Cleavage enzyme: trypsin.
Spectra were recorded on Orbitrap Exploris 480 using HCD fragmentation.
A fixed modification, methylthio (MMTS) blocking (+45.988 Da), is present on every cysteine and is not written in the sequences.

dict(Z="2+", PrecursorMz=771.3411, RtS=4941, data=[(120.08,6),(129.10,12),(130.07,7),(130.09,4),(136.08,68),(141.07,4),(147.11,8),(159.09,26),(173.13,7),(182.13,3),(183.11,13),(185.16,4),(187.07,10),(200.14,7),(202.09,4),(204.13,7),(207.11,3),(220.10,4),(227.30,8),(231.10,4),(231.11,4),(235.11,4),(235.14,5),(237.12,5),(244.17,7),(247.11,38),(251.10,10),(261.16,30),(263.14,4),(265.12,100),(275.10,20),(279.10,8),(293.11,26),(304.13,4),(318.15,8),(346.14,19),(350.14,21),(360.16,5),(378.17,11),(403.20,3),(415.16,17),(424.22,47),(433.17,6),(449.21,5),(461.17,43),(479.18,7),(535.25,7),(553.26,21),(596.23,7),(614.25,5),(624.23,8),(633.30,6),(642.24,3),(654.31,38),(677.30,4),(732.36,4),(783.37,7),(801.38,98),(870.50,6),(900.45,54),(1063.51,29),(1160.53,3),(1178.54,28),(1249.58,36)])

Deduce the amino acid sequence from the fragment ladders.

The uncharged mass of the precursor at m/z 771.3411 (2+) is 1540.668 Da.

The y ladder begins at 19.018 (water plus a proton) and is read from the C-terminus:
y1 147.11: +128.09 = K
y2 204.13: +57.02 = G
y3 261.16: +57.03 = G
y4 424.22: +163.06 = Y
y5 553.26: +129.04 = E
y6 654.31: +101.05 = T
y7 801.38: +147.07 = F
y8 900.45: +99.07 = V
y9 1063.51: +163.06 = Y
y10 1178.54: +115.03 = D
y11 1249.58: +71.04 = A
Difference between MH+ and the last y ion: 292.09 = a gap, perhaps E + Y

b-ion series, N-terminus onward, starting at 1.007 (a proton):
b2 293.11: +292.10 = a gap, perhaps E + Y
b? 479.18: +186.07 = a gap, perhaps W, or A + D, or E + G
b? 642.24: +163.06 = Y

Reading, N- to C-terminus: (292.10 Da)ADYVFTEYGGK (unresolved stretches are given as masses).

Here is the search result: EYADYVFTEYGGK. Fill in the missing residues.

292.10 = EY (calculated 292.106)
Calculated mass 1540.672 Da; observed 1540.668 Da.

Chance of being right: 99%
Explained peaks:
- y1, 147.11
- y2, 204.13
- y3, 261.16
- y4, 424.22
- y5, 553.26
- y6, 654.31
- y7, 801.38
- y8, 900.45
- y9, 1063.51
- y10, 1178.54
- y11, 1249.58
- b2, 293.11
- b4, 479.18
- b5, 642.24
- y1-H2O, 129.10
- y1-NH3, 130.09
- y5-H2O, 535.25
- y7-H2O, 783.37
- y10-H2O, 1160.53
- b2-H2O, 275.10
- b3-H2O, 346.14
- b4-H2O, 461.17
- b5-H2O, 624.23
- a2, 265.12
- a5, 614.25
- int AD, 187.07
- int YA-CO, 207.11
- int TE, 231.10
- int YA, 235.11
- int YV-CO, 235.14
- int DY-CO, 251.10
- int YV, 263.14
- int DY, 279.10
- int YAD, 350.14
- int DYV, 378.17
- int ADYV, 449.21
- imm(F), 120.08
- imm(Y), 136.08